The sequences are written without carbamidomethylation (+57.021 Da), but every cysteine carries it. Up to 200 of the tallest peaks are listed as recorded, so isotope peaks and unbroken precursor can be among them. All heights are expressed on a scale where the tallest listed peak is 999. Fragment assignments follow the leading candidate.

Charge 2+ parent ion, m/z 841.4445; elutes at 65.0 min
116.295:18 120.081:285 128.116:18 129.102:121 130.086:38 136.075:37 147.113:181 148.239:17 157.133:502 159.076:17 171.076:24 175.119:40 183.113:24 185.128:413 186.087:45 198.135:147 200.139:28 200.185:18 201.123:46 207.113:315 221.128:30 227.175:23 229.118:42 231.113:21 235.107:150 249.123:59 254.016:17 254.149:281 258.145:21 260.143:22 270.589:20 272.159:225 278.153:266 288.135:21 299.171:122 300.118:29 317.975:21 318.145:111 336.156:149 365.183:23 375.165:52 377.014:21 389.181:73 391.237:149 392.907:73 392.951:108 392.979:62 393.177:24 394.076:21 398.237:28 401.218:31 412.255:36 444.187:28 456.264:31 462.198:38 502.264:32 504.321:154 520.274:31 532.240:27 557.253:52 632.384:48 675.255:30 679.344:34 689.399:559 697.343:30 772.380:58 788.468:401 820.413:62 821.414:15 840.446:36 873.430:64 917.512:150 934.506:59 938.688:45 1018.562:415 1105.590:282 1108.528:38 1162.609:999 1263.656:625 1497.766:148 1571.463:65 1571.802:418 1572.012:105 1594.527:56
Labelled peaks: y1 +K at 147.113, y2 +M at 278.153, y3 +I at 391.237, y4 +L at 504.321, y5 +Q at 632.384, y6 +G at 689.399, y7 +V at 788.468, y8 +E at 917.512, y9 +T at 1018.562, y10 +S at 1105.590, y11 +G at 1162.609, y12 +T at 1263.656, y14 +SF at 1497.766, b2 +AI at 185.128, b3 +S at 272.159, b5 +FT at 520.274, y1-H2O at 129.102, y1-NH3 at 130.086, y2-H2O at 260.143, b3-H2O at 254.149, b4-H2O at 401.218, b5-H2O at 502.264, a2 at 157.133, int TG at 159.076, int IS-H2O at 183.113, int GQ at 186.087, int IS at 201.123, int SF-CO at 207.113, int FT-CO at 221.128, int LI at 227.175, int EV at 229.118, int FT-H2O at 231.113, int SF at 235.107, int FT at 249.123, int GQL at 299.171, int SFT-H2O at 318.145, int SFT at 336.156, int SFTG at 393.177, int VGQL at 398.237, int GQLI at 412.255, immonium F at 120.081
First choice: AISFTGSTEVGQLIMK
Assignment confidence: firm, 99%
Lower-ranked matches: none close
PTMs: none | Molecular formula: C74H124N18O24S | Monoisotopic mass: 1680.8757 Da | Mass error: -0.7 ppm | Intensity explained: 78% | Bonds covered: 14 of 15 | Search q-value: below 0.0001 | Precursor neutral mass: 1680.874 Da | Order taken from the database: A1-I2

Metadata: Sample species: Schistosoma mansoni. Sample conditions: material: esophageal fragment of adult worm; time: adult, 45 days after mouse infection. The enzyme used for digestion was trypsin. Instrument = Q Exactive HF.